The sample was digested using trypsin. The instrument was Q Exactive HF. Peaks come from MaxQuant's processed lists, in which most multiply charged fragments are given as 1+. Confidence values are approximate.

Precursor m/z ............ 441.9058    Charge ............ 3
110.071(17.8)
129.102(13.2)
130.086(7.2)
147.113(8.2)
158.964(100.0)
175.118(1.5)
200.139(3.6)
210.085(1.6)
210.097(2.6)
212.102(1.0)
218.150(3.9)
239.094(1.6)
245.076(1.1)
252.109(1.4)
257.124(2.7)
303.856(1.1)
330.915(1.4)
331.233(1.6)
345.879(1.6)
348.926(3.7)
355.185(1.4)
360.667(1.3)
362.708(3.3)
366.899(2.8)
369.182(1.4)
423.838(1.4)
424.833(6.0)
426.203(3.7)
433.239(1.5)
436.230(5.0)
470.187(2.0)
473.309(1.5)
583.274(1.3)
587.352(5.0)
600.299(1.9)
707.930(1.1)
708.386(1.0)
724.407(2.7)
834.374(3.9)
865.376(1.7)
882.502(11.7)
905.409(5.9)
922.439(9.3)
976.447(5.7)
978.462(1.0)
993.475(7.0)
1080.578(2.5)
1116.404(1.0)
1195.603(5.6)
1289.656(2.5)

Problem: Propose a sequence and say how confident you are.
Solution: KDENIHNAALAK, 99%

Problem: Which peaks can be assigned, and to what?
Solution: 110.071 -> imm. H, 129.102 -> y1-H2O, 130.086 -> y1-NH3, 147.113 -> y1, 200.139 -> y2-H2O, 218.150 -> y2, 257.124 -> internal NAA, 331.233 -> y3, 360.667 -> b6-NH3²⁺, 362.708 -> y7²⁺, 369.182 -> b6²⁺, 426.203 -> b7²⁺, 436.230 -> prec-NH3³⁺, 470.187 -> b4-NH3, 473.309 -> y5, 583.274 -> b5-NH3, 587.352 -> y6, 600.299 -> b5, 724.407 -> y7, 834.374 -> b7-NH3, 905.409 -> b8-NH3, 922.439 -> b8, 976.447 -> b9-NH3, 993.475 -> b9, 1080.578 -> y10, 1195.603 -> y11